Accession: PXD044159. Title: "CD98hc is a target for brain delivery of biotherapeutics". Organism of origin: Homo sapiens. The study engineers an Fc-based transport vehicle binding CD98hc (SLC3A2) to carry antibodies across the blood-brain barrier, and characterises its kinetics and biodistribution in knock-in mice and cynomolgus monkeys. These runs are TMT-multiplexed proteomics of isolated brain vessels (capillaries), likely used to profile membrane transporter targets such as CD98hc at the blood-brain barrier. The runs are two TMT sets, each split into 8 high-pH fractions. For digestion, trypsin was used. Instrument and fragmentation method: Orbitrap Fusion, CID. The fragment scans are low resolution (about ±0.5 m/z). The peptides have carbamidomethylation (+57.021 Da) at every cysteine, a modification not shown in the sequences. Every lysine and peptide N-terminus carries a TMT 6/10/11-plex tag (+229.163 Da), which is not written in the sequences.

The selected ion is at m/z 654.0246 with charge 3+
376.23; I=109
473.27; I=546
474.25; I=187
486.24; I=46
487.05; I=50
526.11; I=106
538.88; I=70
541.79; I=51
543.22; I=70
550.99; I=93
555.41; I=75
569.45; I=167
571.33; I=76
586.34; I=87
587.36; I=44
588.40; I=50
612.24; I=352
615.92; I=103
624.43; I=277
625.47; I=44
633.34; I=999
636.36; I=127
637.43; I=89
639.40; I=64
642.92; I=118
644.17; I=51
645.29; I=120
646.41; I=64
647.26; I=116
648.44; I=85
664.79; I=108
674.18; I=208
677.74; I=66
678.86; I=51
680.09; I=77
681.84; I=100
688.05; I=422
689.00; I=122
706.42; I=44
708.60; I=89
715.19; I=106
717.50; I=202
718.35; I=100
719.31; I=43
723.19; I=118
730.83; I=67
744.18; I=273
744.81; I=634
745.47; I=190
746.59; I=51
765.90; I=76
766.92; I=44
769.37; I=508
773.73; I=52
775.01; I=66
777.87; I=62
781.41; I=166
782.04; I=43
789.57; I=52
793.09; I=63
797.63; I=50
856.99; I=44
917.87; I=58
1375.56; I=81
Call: ELN[Deamidated]AEPSQM[Oxidation]QIPK - unlikely, 30%; ELNAEPSQM[Oxidation]QIPK as its M+1 isotope - unlikely, 15%
Precursor neutral mass: 1959.052 Da
Fragment matches, taking the likeliest candidate:
376.23  y1
473.27  y2
474.25  y2 isotope
538.88  y7^2+
569.45  y3-17 or b3-18
586.34  y3
642.92  y9-18^2+
688.05  b10^2+
744.81  y11^2+ or b11^2+
769.37  b5-18